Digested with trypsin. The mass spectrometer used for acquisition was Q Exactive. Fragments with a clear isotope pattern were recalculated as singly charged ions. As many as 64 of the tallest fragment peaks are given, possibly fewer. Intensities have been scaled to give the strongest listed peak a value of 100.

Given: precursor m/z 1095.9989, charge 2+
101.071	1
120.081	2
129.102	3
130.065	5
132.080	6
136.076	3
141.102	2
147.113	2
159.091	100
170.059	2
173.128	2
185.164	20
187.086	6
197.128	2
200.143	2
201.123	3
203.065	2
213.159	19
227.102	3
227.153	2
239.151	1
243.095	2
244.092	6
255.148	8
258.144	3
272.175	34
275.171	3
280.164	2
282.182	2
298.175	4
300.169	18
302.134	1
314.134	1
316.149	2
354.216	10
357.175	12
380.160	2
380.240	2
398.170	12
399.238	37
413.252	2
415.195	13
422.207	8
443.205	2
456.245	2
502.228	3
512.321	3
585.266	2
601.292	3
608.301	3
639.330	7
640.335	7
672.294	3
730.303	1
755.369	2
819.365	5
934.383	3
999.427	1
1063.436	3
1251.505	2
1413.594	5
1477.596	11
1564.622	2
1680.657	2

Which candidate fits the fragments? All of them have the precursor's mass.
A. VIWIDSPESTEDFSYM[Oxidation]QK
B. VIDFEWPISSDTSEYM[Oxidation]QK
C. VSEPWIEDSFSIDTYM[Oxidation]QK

The answer is VIWIDSPESTEDFSYM[Oxidation]QK, option A.

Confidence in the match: firm, 99%
Interpreted peaks: immonium W (159.091); b3 (399.238); IW-CO internal (272.175); a2 (185.164); b2 (213.159); IW internal (300.169); WID internal (415.195); FSY internal (398.170); y12 (1477.596); y3 (422.207); y6 (819.365); PE internal (227.102); b4 (512.321); y5 (672.294); y1-H2O (129.102); y2-NH3 (258.144); WIDS internal (502.228); y7 (934.383); y5-CH4SO (608.301); y2 (275.171); y8 (1063.436); immonium Y (136.076); y10 (1251.505); FSY-H2O internal (380.160); y1 (147.113); IDS internal (316.149); DS internal (203.065); IWI internal (413.252); y6-CH4SO (755.369); y4 (585.266); y13 (1564.622); immonium F (120.081); y12-H2O²⁺ (730.303); SPE internal (314.134); immonium Q (101.071)